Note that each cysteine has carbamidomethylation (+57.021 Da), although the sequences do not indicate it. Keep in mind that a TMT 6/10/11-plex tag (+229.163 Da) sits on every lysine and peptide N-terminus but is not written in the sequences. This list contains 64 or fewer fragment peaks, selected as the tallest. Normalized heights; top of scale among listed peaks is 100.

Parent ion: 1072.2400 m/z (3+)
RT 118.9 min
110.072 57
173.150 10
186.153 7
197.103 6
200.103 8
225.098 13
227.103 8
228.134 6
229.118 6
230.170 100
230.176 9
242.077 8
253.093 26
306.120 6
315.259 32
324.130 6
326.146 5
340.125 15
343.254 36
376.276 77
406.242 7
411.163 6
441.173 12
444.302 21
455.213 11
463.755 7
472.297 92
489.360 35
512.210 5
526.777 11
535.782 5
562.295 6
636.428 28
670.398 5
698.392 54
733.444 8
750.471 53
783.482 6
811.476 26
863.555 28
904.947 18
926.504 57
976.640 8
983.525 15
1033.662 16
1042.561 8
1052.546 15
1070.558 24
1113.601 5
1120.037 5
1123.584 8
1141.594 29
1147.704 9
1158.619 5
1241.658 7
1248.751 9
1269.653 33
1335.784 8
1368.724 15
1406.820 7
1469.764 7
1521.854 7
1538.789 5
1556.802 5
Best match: IEPELDGSAQVTSHDASTNGLINFIK
Certainty: 99%
Mods: only the fixed ones
Molecular formula: C135[13C]8H230N34[15N]2O47
Error: +1.8 ppm
Bonds covered: 24 of 25
Species: Homo sapiens
Observed mass: 3213.698 Da
Peaks accounted for: {"376.276": "y1", "489.360": "y2", "636.428": "y3", "750.471": "y4", "863.555": "y5", "976.640": "y6", "1033.662": "y7", "1147.704": "y8", "1248.751": "y9", "1335.784": "y10", "1406.820": "y11", "1521.854": "y12", "343.254": "b1", "472.297": "b2", "698.392": "b4", "811.476": "b5", "926.504": "b6", "983.525": "b7", "1070.558": "b8", "1141.594": "b9", "1269.653": "b10", "1368.724": "b11", "1469.764": "b12", "1556.802": "b13", "904.947": "b15++", "1120.037": "b20++", "733.444": "y4-NH3", "1052.546": "b8-H2O", "1123.584": "b9-H2O", "1538.789": "b13-H2O", "315.259": "a1", "444.302": "a2", "670.398": "a4", "783.482": "a5", "1042.561": "a8", "1113.601": "a9", "1241.658": "a10", "197.103": "internal-SH-CO", "200.103": "internal-AQ", "225.098": "internal-SH", "227.103": "internal-EP", "228.134": "internal-QV", "229.118": "internal-LD", "253.093": "internal-HD", "324.130": "internal-HDA", "326.146": "internal-TSH", "340.125": "internal-SHD", "411.163": "internal-SHDA", "441.173": "internal-TSHD", "455.213": "internal-PELD", "110.072": "imm H", "230.170": "cleaved tag"}

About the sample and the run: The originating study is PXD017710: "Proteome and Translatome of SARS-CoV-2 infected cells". Species of origin: Homo sapiens. Conditions of this sample: run type: fraction series; material: cells; fraction: 4. The protease used was trypsin. The spectra come from Q Exactive HF, and fragmentation was by HCD.